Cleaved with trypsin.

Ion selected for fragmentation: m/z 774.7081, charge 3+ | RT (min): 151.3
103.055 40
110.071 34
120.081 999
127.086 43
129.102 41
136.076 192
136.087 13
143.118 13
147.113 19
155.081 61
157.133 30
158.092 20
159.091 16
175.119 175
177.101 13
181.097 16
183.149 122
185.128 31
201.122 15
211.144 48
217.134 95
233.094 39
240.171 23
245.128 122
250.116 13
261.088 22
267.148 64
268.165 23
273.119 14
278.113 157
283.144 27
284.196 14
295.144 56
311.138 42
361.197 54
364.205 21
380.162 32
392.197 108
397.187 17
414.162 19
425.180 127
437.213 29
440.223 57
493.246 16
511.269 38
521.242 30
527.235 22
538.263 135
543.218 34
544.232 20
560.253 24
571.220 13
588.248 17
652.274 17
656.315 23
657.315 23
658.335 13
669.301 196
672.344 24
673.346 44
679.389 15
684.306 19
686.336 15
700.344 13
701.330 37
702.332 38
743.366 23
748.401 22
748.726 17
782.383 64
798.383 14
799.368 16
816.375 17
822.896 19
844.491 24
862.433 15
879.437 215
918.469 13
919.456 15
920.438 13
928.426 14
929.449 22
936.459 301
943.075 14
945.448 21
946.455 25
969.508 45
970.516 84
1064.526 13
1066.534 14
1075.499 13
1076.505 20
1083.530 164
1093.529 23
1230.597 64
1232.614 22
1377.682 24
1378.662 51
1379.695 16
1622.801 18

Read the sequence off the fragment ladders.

The precursor is at m/z 774.7081, its charge is 3+, and its neutral mass is 2321.102 Da.

y series, reading in from the C-terminus, initial value water plus a proton (19.018):
y1 175.119: +156.101 = R
y3 437.213: +262.094 = a gap (could be D + F, or M + M, in either order)
y4 538.263: +101.050 = T
y5 669.301: +131.038 = M
y6 782.383: +113.082 = L/I
y7 879.437: +97.054 = P
y8 936.459: +57.022 = G
y9 1083.530: +147.071 = F
y10 1230.597: +147.067 = F
Delta mass, final y ion to intact peptide (MH+): 1091.51 = a gap that this step does not resolve

b ladder from the N-terminus, baseline proton = 1.007:
b2 278.113: +277.106 = a gap (could be N + Y, in either order)
b3 425.180: +147.067 = F
b4 588.248: +163.068 = Y
b5 701.330: +113.082 = L/I
b6 798.383: +97.053 = P
b7 945.448: +147.065 = F

Given the precursor mass, the b ion at 945.448 and the y ion at 1230.597 break bonds that are 147.07 apart: F

From these steps alone: [gap 277.106]FYLPFFFFGPLMT[gap 262.094]R. L = Leu or Ile.

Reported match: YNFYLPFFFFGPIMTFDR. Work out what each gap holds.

Gap 277.106 -> YN (277.106)
Gap 262.094 -> FD (262.095)
Peptide mass: 2321.102 Da (calculated).

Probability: 99%
Assignments:
mz,ion
175.119,y1
437.213,y3
538.263,y4
669.301,y5
782.383,y6
879.437,y7
440.223,y7^2+
936.459,y8
1083.530,y9
1230.597,y10
278.113,b2
425.180,b3
588.248,b4
701.330,b5
798.383,b6
945.448,b7
158.092,y1-NH3
273.119,y2-NH3
652.274,y5-NH3
261.088,b2-NH3
571.220,b4-NH3
684.306,b5-NH3
928.426,b7-NH3
1075.499,b8-NH3
250.116,a2
397.187,a3
560.253,a4
127.086,internal GP-CO
155.081,internal GP
183.149,internal LP-CO
211.144,internal LP
217.134,internal PF-CO
233.094,internal MT
245.128,internal PF
267.148,internal FF-CO
268.165,internal GPI
283.144,internal FY-CO
295.144,internal FF
311.138,internal FY
380.162,internal MTF
392.197,internal PFF
493.246,internal IMTF
686.336,internal PFFFF
120.081,immonium F
136.076,immonium Y
946.455,b7 iso1